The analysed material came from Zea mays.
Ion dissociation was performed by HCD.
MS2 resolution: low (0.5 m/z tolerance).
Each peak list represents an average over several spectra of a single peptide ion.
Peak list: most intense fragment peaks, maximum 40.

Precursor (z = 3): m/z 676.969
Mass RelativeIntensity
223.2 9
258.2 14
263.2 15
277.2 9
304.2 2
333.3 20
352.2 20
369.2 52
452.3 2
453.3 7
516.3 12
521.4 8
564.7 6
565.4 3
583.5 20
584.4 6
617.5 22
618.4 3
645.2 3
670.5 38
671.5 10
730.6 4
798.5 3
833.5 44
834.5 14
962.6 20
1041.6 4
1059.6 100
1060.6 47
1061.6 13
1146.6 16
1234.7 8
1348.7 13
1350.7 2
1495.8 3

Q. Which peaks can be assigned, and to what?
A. y3 +ASR 333.3, y5 +HL 583.5, y6 +S 670.5, y7 +Y 833.5, y8 +E 962.6, y9 +P 1059.6, y10 +S 1146.6, y11++ +S 617.5, y12 +D 1348.7, y13 +F 1495.8, b2 +EQ 258.2, y9-H2O 1041.6, y9-H2O++ 521.4, b3-H2O 369.2, b4-H2O 516.3, y5 13C 584.4, y6 13C 671.5, y7 13C 834.5, y9 13C 1060.6

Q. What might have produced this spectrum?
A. {"EQEFFDSSPEYSHLASR": "99%"}

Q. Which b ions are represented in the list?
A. b2.

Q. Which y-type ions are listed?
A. y3, y5, y6, y7, y8, y9, y10, y11, y12 and y13.

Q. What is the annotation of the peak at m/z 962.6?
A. The signal at m/z 962.6 corresponds to y8, namely the last 8 residues (EYSHLASR), charge 1+.